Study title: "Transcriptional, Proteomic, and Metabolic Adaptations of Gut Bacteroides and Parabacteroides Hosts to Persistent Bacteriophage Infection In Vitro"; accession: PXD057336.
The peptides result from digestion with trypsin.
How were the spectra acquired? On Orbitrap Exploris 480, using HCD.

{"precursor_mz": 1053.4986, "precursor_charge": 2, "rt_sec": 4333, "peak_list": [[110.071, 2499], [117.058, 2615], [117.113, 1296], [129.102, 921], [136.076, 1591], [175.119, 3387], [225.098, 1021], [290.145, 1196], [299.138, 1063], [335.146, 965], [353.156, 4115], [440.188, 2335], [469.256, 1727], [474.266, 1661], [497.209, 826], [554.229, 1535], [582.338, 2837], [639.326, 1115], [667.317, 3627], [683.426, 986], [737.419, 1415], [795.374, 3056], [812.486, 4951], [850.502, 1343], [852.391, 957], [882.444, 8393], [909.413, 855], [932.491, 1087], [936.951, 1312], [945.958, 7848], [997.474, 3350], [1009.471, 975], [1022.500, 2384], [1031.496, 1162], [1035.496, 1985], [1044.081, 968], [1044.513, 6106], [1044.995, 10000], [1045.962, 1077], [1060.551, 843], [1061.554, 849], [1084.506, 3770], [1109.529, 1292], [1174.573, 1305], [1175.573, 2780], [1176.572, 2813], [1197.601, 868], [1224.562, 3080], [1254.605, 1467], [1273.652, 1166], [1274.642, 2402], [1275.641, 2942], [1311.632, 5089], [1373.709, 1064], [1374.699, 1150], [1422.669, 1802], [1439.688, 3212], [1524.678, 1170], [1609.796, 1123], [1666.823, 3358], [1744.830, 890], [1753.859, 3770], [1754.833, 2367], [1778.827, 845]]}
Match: TNHSGGIQGGISN[+0.9840]GQDIFFR
How sure: 0.99
Modified residues: deamidation on N13
Error: -4.7 ppm
Bond coverage: 15 of 19
Protein match: Chorismate synthase (aroC, A0A6N2RBV6)
Residues: 276-295
Species: Bacteroides intestinalis
Stretches of unproven order: T1-N2, G14-D16
Peak identities:
y1: 175.119
y3: 469.256
y4: 582.338
y7: 882.444
y8: 997.474
y9: 1084.506
y10: 1197.601
y11: 1254.605
y12: 1311.632
y13: 1439.688
y15: 1609.796
y16: 1666.823
y17: 1753.859
y18++: 945.958
b3: 353.156
b4: 440.188
b5: 497.209
b6: 554.229
b7: 667.317
b8: 795.374
b9: 852.391
b10: 909.413
b11: 1022.500
b12: 1109.529
b13: 1224.562
b16: 1524.678
y13-NH3: 1422.669
y18-H2O++: 936.951
b3-H2O: 335.146
prec-NH3++: 1044.995
internal HS: 225.098
H immonium: 110.071